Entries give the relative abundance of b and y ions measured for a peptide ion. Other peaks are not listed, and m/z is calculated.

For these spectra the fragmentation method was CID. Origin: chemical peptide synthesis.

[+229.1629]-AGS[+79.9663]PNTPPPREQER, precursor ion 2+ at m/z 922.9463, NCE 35
add_peak(301.207, 30) b_1
add_peak(358.229, 40) b_2
add_peak(432.220, 40) y_3
add_peak(504.765, 20) y_8(2+)
add_peak(525.227, 30) b_3
add_peak(561.263, 40) y_4
add_peak(612.310, 10) y_10(2+)
add_peak(660.836, 130) y_11(2+)
add_peak(707.340, 10) b_11(2+)
add_peak(717.364, 20) y_5
add_peak(736.323, 50) b_5
add_peak(772.846, 30) y_13(2+)
add_peak(814.417, 30) y_6
add_peak(835.891, 70) b_13(2+)
add_peak(837.371, 50) b_6
add_peak(911.469, 10) y_7
add_peak(1008.522, 999) y_8
add_peak(1109.570, 50) y_9
add_peak(1128.529, 10) b_9
add_peak(1284.630, 20) b_10
add_peak(1320.666, 360) y_11
add_peak(1413.672, 30) b_11
add_peak(1541.731, 10) b_12
add_peak(1670.774, 80) b_13

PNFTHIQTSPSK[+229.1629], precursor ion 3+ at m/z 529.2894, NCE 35
add_peak(212.103, 50) b_2
add_peak(280.684, 579) y_3(2+)
add_peak(355.685, 20) b_6(2+)
add_peak(359.171, 30) b_3
add_peak(374.724, 10) y_5(2+)
add_peak(376.276, 100) y_1
add_peak(419.714, 200) b_7(2+)
add_peak(438.753, 50) y_6(2+)
add_peak(460.219, 20) b_4
add_peak(463.308, 250) y_2
add_peak(470.238, 20) b_8(2+)
add_peak(513.754, 440) b_9(2+)
add_peak(560.361, 999) y_3
add_peak(562.280, 70) b_10(2+)
add_peak(563.825, 40) y_8(2+)
add_peak(597.278, 80) b_5
add_peak(605.796, 40) b_11(2+)
add_peak(614.348, 70) y_9(2+)
add_peak(647.393, 140) y_4
add_peak(687.883, 170) y_10(2+)
add_peak(710.362, 90) b_6
add_peak(744.904, 110) y_11(2+)
add_peak(748.440, 120) y_5
add_peak(838.421, 50) b_7
add_peak(876.499, 10) y_6
add_peak(939.468, 30) b_8
add_peak(1026.500, 110) b_9

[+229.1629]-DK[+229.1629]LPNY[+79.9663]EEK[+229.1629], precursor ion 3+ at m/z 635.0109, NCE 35
add_peak(345.197, 480) b_1
add_peak(351.731, 500) b_2(2+)
add_peak(376.276, 230) y_1
add_peak(408.273, 919) b_3(2+)
add_peak(456.800, 70) b_4(2+)
add_peak(496.220, 10) y_5(2+)
add_peak(505.318, 290) y_2
add_peak(513.821, 270) b_5(2+)
add_peak(544.747, 470) y_6(2+)
add_peak(601.289, 20) y_7(2+)
add_peak(699.857, 220) b_7(2+)
add_peak(702.455, 130) b_2
add_peak(764.378, 270) b_8(2+)
add_peak(779.918, 999) y_8(2+)
add_peak(815.539, 330) b_3
add_peak(877.391, 140) y_4
add_peak(991.434, 70) y_5
add_peak(1026.635, 10) b_5
add_peak(1088.486, 629) y_6
add_peak(1201.570, 80) y_7

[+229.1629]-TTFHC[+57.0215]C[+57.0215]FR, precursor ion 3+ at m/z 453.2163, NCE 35
add_peak(175.119, 270) y_1
add_peak(241.613, 20) y_3(2+)
add_peak(321.628, 90) y_4(2+)
add_peak(322.187, 120) y_2
add_peak(331.218, 30) b_1
add_peak(358.700, 480) b_4(2+)
add_peak(390.157, 579) y_5(2+)
add_peak(432.266, 350) b_2
add_peak(438.715, 699) b_5(2+)
add_peak(463.692, 50) y_6(2+)
add_peak(482.218, 330) y_3
add_peak(514.215, 50) y_7(2+)
add_peak(518.731, 80) b_6(2+)
add_peak(579.334, 999) b_3
add_peak(592.265, 649) b_7(2+)
add_peak(642.249, 929) y_4
add_peak(716.393, 90) b_4
add_peak(779.308, 70) y_5

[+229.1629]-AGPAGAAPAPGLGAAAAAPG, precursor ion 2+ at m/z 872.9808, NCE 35
add_peak(244.129, 43) y_3
add_peak(301.207, 174) b_1
add_peak(315.166, 65) y_4
add_peak(457.241, 22) y_6
add_peak(526.319, 22) b_4
add_peak(585.299, 22) y_8
add_peak(654.377, 152) b_6
add_peak(698.383, 22) y_9
add_peak(725.414, 304) b_7
add_peak(755.405, 43) y_10
add_peak(822.467, 152) b_8
add_peak(852.457, 478) y_11
add_peak(893.504, 695) b_9
add_peak(1020.547, 130) y_13
add_peak(1047.578, 22) b_11
add_peak(1091.584, 109) y_14
add_peak(1160.662, 65) b_12
add_peak(1217.684, 22) b_13
add_peak(1288.721, 22) b_14
add_peak(1359.758, 43) b_15
add_peak(1430.795, 217) b_16
add_peak(1501.832, 999) b_17

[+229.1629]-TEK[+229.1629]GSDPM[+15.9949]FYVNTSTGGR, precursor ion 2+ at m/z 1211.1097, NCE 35
add_peak(692.332, 10) y_7
add_peak(791.401, 10) y_8
add_peak(817.518, 20) b_3
add_peak(874.540, 10) b_4
add_peak(954.464, 20) y_9
add_peak(961.572, 10) b_5
add_peak(981.483, 30) y_16(2+)
add_peak(1076.599, 999) b_6
add_peak(1101.532, 40) y_10
add_peak(1345.620, 609) y_12
add_peak(1604.701, 10) y_15
add_peak(1630.819, 10) b_10
add_peak(1729.887, 10) b_11
add_peak(1961.959, 10) y_16

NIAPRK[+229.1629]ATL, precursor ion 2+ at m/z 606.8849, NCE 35
add_peak(228.134, 90) b_2
add_peak(299.171, 60) b_3
add_peak(455.295, 40) b_6(2+)
add_peak(457.803, 220) y_6(2+)
add_peak(490.814, 130) b_7(2+)
add_peak(493.321, 260) y_7(2+)
add_peak(541.338, 340) b_8(2+)
add_peak(549.863, 999) y_8(2+)
add_peak(552.325, 80) b_5
add_peak(661.445, 100) y_4
add_peak(914.598, 100) y_6
add_peak(985.636, 140) y_7

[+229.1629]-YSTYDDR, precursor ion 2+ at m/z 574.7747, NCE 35
add_peak(175.119, 130) y_1
add_peak(290.146, 649) y_2
add_peak(393.234, 40) b_1
add_peak(480.266, 10) b_2
add_peak(568.236, 10) y_4
add_peak(581.313, 20) b_3
add_peak(744.377, 30) b_4
add_peak(756.316, 30) y_6
add_peak(859.404, 999) b_5
add_peak(974.430, 210) b_6

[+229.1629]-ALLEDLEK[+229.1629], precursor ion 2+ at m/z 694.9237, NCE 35
add_peak(301.207, 250) b_1
add_peak(367.218, 12) y_4(2+)
add_peak(376.276, 137) y_1
add_peak(414.291, 287) b_2
add_peak(505.318, 75) y_2
add_peak(527.375, 225) b_3
add_peak(618.402, 500) y_3
add_peak(656.418, 275) b_4
add_peak(733.429, 150) y_4
add_peak(771.445, 999) b_5
add_peak(862.472, 137) y_5
add_peak(884.529, 112) b_6
add_peak(975.556, 162) y_6
add_peak(1013.572, 287) b_7
add_peak(1088.640, 150) y_7

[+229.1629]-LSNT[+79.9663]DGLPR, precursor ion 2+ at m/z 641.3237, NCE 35
add_peak(272.172, 400) y_2
add_peak(343.254, 70) b_1
add_peak(369.663, 30) y_6(2+)
add_peak(385.256, 50) y_3
add_peak(426.684, 30) y_7(2+)
add_peak(430.286, 60) b_2
add_peak(442.277, 999) y_4
add_peak(544.329, 40) b_3
add_peak(557.304, 430) y_5
add_peak(725.343, 60) b_4
add_peak(840.370, 500) b_5
add_peak(852.361, 10) y_7
add_peak(897.392, 70) b_6
add_peak(939.393, 30) y_8
add_peak(1010.476, 490) b_7
add_peak(1107.528, 30) b_8

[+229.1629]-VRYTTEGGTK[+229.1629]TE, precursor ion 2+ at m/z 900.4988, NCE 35
add_peak(329.239, 30) b_1
add_peak(485.340, 90) b_2
add_peak(606.366, 90) y_3
add_peak(648.403, 40) b_3
add_peak(707.414, 60) y_4
add_peak(736.383, 80) y_11(2+)
add_peak(749.451, 40) b_4
add_peak(764.435, 70) y_5
add_peak(776.448, 470) b_10(2+)
add_peak(821.457, 999) y_6
add_peak(826.972, 340) b_11(2+)
add_peak(850.498, 90) b_5
add_peak(950.499, 70) y_7
add_peak(979.541, 519) b_6
add_peak(1036.562, 40) b_7
add_peak(1051.547, 90) y_8
add_peak(1093.584, 50) b_8
add_peak(1152.595, 110) y_9
add_peak(1194.632, 50) b_9
add_peak(1315.658, 190) y_10
add_peak(1471.759, 20) y_11

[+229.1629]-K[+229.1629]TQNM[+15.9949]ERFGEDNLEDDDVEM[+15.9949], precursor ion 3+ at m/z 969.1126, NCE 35
add_peak(295.096, 19) y_2
add_peak(603.831, 38) b_6(2+)
add_peak(624.218, 19) y_5
add_peak(755.416, 58) b_8(2+)
add_peak(783.927, 19) b_9(2+)
add_peak(816.534, 384) b_3
add_peak(848.448, 58) b_10(2+)
add_peak(850.341, 135) y_14(2+)
add_peak(868.288, 38) y_7
add_peak(905.962, 653) b_11(2+)
add_peak(914.863, 999) y_15(2+)
add_peak(930.577, 77) b_4
add_peak(1019.525, 115) b_13(2+)
add_peak(1077.613, 19) b_5
add_peak(1084.046, 211) b_14(2+)
add_peak(1095.415, 58) y_9
add_peak(1109.431, 77) y_18(2+)
add_peak(1141.560, 192) b_15(2+)
add_peak(1199.073, 192) b_16(2+)
add_peak(1256.587, 423) b_17(2+)
add_peak(1306.121, 423) b_18(2+)
add_peak(1339.484, 38) y_11
add_peak(1362.756, 38) b_7
add_peak(1370.642, 365) b_19(2+)